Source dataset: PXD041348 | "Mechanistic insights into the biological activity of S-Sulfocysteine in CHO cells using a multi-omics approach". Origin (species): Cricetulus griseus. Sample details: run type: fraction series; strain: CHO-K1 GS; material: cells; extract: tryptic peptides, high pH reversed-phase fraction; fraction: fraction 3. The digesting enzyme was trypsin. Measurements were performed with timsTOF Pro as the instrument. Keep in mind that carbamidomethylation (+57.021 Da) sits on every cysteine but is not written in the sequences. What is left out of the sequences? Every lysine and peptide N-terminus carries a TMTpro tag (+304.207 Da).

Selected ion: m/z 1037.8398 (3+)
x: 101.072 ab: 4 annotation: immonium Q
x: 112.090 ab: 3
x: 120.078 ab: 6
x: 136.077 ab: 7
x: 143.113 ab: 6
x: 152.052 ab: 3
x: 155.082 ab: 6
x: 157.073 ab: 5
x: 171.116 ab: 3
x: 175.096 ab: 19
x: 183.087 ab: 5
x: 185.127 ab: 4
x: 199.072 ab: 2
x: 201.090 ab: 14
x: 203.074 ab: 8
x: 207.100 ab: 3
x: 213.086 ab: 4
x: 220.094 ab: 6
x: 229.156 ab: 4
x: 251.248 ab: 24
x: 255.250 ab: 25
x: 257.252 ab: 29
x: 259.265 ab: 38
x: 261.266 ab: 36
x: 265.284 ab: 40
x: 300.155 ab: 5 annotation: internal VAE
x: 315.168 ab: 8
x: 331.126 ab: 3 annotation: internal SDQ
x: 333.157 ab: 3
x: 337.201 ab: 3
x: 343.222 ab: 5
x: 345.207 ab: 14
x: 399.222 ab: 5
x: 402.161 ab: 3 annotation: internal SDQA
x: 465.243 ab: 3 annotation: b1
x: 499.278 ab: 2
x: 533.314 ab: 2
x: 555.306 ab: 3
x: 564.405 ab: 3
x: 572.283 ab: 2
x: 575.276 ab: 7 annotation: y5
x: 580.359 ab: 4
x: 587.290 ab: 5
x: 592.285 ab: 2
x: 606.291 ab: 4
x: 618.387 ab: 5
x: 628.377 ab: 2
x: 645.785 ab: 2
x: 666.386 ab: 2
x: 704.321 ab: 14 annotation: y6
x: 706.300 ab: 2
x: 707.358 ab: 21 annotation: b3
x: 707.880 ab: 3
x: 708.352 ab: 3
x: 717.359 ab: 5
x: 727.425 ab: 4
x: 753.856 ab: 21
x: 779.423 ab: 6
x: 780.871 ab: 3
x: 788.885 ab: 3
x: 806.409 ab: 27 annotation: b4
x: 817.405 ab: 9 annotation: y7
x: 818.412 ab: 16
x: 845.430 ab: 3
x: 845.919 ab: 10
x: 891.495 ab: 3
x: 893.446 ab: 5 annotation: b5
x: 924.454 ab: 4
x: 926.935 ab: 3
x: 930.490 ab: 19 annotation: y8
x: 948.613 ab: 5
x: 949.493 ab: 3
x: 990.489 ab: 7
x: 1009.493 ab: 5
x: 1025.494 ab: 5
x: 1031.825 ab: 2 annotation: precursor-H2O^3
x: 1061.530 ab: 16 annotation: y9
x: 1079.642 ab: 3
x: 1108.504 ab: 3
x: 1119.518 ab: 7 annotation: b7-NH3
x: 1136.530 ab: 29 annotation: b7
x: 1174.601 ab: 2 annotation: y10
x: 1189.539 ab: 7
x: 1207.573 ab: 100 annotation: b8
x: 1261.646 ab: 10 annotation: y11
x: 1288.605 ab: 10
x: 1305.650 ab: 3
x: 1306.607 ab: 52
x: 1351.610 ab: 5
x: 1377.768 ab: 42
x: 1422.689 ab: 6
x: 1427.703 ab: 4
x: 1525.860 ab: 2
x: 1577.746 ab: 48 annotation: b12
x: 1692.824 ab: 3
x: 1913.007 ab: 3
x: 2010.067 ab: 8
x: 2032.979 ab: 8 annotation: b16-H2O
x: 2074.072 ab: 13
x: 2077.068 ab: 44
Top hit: CQNVSDQAVAEALCSIMLLEESSPR (confident, 99%)
Modified residues: only the fixed ones | Monoisotopic mass: 3110.5007 Da | Bonds covered: 14 of 24 | Measured neutral mass: 3110.498 Da